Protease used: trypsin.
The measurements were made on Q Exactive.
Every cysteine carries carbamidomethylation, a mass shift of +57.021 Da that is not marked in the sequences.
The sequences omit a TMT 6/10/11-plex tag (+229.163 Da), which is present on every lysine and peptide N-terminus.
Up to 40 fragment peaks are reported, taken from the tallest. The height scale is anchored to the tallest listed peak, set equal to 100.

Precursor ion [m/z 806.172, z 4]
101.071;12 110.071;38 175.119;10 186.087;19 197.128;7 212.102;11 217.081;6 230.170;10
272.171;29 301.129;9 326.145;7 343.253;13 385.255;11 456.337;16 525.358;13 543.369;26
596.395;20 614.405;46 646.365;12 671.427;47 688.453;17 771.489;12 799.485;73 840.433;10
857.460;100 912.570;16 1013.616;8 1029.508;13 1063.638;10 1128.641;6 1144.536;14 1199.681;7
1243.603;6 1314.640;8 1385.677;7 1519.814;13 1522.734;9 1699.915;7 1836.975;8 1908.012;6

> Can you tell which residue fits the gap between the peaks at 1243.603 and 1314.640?
The gap is 71.037, which matches alanine (A), residue mass 71.037.

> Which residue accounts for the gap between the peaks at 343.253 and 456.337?
The gap equals 113.084 and corresponds to leucine or isoleucine (L/I), which has a residue mass of 113.084.

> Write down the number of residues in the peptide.
28 residues long.

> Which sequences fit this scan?
LLSAGQLTDALSHYHAAVDGDPNNFLPR, probability 99%

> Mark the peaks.
imm Q (101.071) | imm H (110.071) | y1+ (175.119) | int. GQ (186.087) | int. PN (212.102) | int. TD (217.081) | cleaved tag (230.170) | y2+ (272.171) | int. HY (301.129) | int. PNN (326.145) | b1+ (343.253) | y3+ (385.255) | b2+ (456.337) | b3-H2O+ (525.358) | b3+ (543.369) | b4-H2O+ (596.395) | b4+ (614.405) | y5+ (646.365) | b5+ (671.427) | a6+ (771.489) | b6+ (799.485) | y7-NH3+ (840.433) | y7+ (857.460) | b7+ (912.570) | b8+ (1013.616) | y9+ (1029.508) | b9+ (1128.641) | y10+ (1144.536) | b10+ (1199.681) | y11+ (1243.603) | y12+ (1314.640) | y13+ (1385.677) | b13-NH3+ (1519.814) | y14+ (1522.734) | b14+ (1699.915) | b15+ (1836.975) | b16+ (1908.012)

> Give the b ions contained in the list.
b1, b2, b3, b4, b5, b6, b7, b8, b9, b10, b14, b15 and b16.

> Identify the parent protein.
J domain-containing protein (NEMVEDRAFT_v1g174406, A7SUB0), residues 5 to 32.

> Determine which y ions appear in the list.
y1, y2, y3, y5, y7, y9, y10, y11, y12, y13 and y14.